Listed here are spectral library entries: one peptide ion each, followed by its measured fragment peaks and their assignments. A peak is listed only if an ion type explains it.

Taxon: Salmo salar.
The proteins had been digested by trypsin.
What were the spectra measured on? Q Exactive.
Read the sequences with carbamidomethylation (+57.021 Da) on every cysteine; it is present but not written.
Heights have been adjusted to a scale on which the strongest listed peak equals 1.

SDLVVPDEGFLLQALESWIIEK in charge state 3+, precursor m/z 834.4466
> 159.092:0.16 [immonium W]
> 203.065:0.13 [b2]
> 213.086:0.14 [int PD]
> 243.133:0.05 [int LE]
> 258.144:0.13 [y2-H2O]
> 274.118:0.11 [int SW]
> 276.155:0.17 [y2]
> 288.156:0.10 [a3]
> 316.150:1.00 [b3]
> 342.129:0.16 [int PDE]
> 387.220:0.24 [a4]
> 389.238:0.25 [y3]
> 399.151:0.12 [int PDEG]
> 401.206:0.12 [int ALES]
> 415.219:0.68 [b4]
> 486.293:0.09 [a5]
> 502.323:0.16 [y4]
> 514.292:0.16 [b5]
> 542.299:0.03 [int WIIE]
> 546.219:0.21 [int PDEGF]
> 659.303:0.23 [int PDEGFL]
> 688.397:0.12 [y5]
> 775.438:0.27 [y6]
> 904.476:0.24 [y7]
> 994.509:0.05 [y17²⁺]
> 1017.561:0.19 [y8]
> 1088.587:0.31 [y9]
> 1199.635:0.10 [y10-NH3]
> 1216.654:0.19 [y10]
> 1329.734:0.09 [y11]
> 1442.826:0.05 [y12]
Estimated probability: 99%

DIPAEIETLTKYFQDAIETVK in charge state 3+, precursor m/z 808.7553
> 169.097:0.46 [int PA]
> 197.129:0.09 [int TL-H2O]
> 201.123:1.00 [a2]
> 215.139:0.10 [int TL]
> 229.118:0.11 [b2]
> 246.181:0.11 [y2]
> 276.135:0.03 [int FQ]
> 298.139:0.82 [int PAE]
> 314.171:0.03 [int AEI]
> 326.170:0.13 [b3]
> 344.181:0.04 [int IET]
> 347.228:0.19 [y3]
> 372.177:0.03 [int EIE]
> 391.158:0.03 [int FQD]
> 411.225:0.24 [int IPAE]
> 458.258:0.09 [y4-H2O]
> 476.270:0.24 [y4]
> 517.264:0.03 [y9-NH3²⁺]
> 540.267:0.21 [int PAEIE]
> 589.349:0.10 [y5]
> 641.312:0.11 [int PAEIET]
> 660.395:0.20 [y6]
> 671.355:0.10 [y11²⁺]
> 721.875:0.09 [y12²⁺]
> 732.719:0.09 [y19³⁺]
> 775.415:0.19 [y7]
> 778.422:0.03 [y13²⁺]
> 828.947:0.17 [y14²⁺]
> 884.453:0.08 [y15-H2O²⁺]
> 893.463:0.19 [y15²⁺]
> 903.476:0.14 [y8]
> 950.003:0.16 [y16²⁺]
> 1005.525:0.13 [y17-H2O²⁺]
> 1014.523:0.24 [y17²⁺]
> 1050.540:0.50 [y9]
> 1098.569:0.14 [y19²⁺]
> 1213.602:0.49 [y10]
> 1341.706:0.14 [y11]
> 1442.750:0.09 [y12]
> 1443.756:0.13 [y12 isotope]
> 1656.887:0.03 [y14]
Estimated probability: 99%